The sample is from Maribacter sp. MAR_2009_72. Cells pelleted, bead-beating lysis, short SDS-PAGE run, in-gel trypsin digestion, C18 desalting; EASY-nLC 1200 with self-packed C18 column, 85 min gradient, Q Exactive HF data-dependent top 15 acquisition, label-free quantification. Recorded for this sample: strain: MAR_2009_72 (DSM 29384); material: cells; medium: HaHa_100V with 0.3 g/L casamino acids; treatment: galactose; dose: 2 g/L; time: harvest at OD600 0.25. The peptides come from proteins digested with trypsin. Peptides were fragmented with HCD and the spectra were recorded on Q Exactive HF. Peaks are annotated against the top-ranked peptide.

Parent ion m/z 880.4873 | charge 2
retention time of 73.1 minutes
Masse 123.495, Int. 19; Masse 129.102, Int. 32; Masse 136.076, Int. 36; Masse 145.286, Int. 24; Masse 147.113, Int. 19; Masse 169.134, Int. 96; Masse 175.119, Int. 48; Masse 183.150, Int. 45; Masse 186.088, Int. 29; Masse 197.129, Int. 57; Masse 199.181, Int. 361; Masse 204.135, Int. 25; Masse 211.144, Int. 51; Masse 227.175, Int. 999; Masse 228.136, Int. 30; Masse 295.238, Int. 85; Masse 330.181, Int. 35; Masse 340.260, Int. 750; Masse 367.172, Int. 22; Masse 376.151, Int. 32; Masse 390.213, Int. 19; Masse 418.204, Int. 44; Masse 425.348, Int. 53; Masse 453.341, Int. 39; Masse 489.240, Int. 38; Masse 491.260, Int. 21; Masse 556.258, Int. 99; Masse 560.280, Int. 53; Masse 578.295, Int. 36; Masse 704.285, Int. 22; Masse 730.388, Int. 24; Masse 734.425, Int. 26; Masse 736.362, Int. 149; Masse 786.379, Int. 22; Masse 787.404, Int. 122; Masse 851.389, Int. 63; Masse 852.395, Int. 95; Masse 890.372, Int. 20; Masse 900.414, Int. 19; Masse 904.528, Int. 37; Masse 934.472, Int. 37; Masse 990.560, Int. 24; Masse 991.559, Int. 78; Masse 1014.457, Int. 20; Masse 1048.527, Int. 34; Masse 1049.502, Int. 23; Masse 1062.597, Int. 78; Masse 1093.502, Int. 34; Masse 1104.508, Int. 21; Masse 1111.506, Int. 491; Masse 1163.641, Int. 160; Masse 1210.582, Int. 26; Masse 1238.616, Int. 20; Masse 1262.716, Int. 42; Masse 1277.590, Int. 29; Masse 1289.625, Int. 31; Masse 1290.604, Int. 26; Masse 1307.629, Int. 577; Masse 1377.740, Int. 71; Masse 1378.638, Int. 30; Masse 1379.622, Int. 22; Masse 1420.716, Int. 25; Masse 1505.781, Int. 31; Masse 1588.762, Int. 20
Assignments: b2 = 227.175, b3 = 340.260, y12 = 1307.629, y10 = 1111.506, a2 = 199.181, y7 = 736.362, y10 2+ = 556.258, internal PV-CO = 169.134, y8 = 851.389, internal PV = 197.129, y5-H2O = 560.280, a4 = 425.348, internal IP = 211.144, internal IP-CO = 183.150, b4 = 453.341, y5 = 578.295, Y immonium = 136.076, y10-H2O = 1093.502, y1-H2O = 129.102, internal PYD = 376.151, y12-H2O = 1289.625, y12-NH3 = 1290.604, y11 = 1210.582, y13 = 1420.716, y2 = 204.135, y4 = 491.260, y9 = 1014.457, y3 = 390.213, y1 = 147.113
Candidate peptides:
  IILIPVPYDGTSTWGK | 99%
Molecular formula: C84H130N18O23; Calculated mass: 1758.9556 Da; Precursor mass error: +2.5 ppm; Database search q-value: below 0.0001; Stretches of unproven order: G10-T11
Likely co-fragmented peptide: FSLAGGGSFVQPLTNDNFGGLAAGGER (3+, m/z 880.44): y1 = 175.119, y4 = 418.204, y5 = 489.240, y8 = 730.388, y9 = 787.404, y10 = 934.472, y13 = 1277.590, y14 = 1378.638, y16 = 1588.762